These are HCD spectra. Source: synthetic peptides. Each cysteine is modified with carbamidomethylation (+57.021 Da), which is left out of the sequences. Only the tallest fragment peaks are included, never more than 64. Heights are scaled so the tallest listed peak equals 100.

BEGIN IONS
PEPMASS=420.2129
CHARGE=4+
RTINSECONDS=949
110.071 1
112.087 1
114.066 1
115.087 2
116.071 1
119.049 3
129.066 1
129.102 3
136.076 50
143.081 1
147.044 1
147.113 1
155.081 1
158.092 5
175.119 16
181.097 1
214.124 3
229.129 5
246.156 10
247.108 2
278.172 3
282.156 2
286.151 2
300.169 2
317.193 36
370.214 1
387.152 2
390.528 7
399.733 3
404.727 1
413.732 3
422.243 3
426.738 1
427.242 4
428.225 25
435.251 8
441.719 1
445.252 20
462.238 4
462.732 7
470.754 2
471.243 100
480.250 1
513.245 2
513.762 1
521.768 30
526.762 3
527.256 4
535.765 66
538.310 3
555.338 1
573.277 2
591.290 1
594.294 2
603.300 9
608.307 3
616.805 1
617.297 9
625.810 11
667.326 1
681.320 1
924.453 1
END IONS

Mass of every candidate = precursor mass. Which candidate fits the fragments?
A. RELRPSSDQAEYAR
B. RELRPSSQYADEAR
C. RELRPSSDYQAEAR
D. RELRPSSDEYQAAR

D
Matched b and y fragment ions: 8 for A, 7 for B, 9 for C and 13 for D.

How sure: almost certain, 99%
Ion assignments: immonium R-NH3 = 112.087 | internal-AA-CO = 115.087 | immonium Y = 136.076 | internal-AA = 143.081 | y1-NH3 = 158.092 | y1 = 175.119 | y2-NH3 = 229.129 | y2 = 246.156 | b4 2+ = 278.172 | b2 = 286.151 | y3-NH3 = 300.169 | y3 = 317.193 | b6 2+ = 370.214 | internal-PSSD = 387.152 | b7-H2O 2+ = 404.727 | b7 2+ = 413.732 | y4-H2O = 427.242 | y4-NH3 = 428.225 | y4 = 445.252 | b8-H2O 2+ = 462.238 | b8-NH3 2+ = 462.732 | b8 2+ = 471.243 | b9-H2O 2+ = 526.762 | b9-NH3 2+ = 527.256 | b9 2+ = 535.765 | b4-NH3 = 538.310 | b4 = 555.338 | y5-NH3 = 591.290 | b10 2+ = 617.297 | b11 2+ = 681.320 | b8-NH3 = 924.453